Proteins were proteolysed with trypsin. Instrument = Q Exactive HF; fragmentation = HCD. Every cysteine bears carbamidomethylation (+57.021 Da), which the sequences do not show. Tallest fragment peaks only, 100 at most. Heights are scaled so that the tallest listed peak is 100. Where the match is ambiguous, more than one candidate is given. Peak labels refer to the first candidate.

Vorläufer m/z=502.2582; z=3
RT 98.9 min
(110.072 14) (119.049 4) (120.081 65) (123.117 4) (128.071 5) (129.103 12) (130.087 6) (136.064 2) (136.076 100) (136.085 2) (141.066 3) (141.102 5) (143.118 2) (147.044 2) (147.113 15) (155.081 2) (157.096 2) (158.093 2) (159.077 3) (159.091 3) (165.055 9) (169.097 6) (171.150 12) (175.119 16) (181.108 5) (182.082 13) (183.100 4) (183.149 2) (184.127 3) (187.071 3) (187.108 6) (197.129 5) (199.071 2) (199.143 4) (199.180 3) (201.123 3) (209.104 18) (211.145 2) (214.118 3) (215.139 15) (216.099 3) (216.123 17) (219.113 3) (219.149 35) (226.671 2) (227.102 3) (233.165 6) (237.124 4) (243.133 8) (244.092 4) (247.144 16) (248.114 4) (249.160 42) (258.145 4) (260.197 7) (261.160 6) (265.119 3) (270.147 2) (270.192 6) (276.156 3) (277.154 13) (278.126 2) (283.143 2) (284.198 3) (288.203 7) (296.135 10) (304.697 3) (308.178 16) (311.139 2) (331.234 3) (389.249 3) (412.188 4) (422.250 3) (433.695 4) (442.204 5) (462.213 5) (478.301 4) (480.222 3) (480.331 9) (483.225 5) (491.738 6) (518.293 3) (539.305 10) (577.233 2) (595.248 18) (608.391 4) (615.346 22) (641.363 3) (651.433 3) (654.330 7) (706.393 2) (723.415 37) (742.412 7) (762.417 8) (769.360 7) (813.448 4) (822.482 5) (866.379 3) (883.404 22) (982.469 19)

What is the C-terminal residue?
Arginine (R).

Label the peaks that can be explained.
y1 +R = 175.119, y2 +L = 288.203, y4 +NH = 539.305, y5 +D = 654.330, y6 +D = 769.360, y7 +N = 883.404, y7^2+ = 442.204, y8 +V = 982.469, y8^2+ = 491.738, b2 +YL = 277.154, y1-NH3 = 158.093, y2-H2O = 270.192, y7-NH3 = 866.379, y7-NH3^2+ = 433.695, y8-NH3^2+ = 483.225, a2 = 249.160, VV-CO internal = 171.150, VV internal = 199.143, VN internal = 214.118, FV-CO internal = 219.149, LF-CO internal = 233.165, FV internal = 247.144, LF internal = 261.160, DNHL internal = 480.222, imm(H) = 110.072, imm(F) = 120.081, imm(Y) = 136.076

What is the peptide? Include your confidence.
YLFVVNDDNHLR (99%)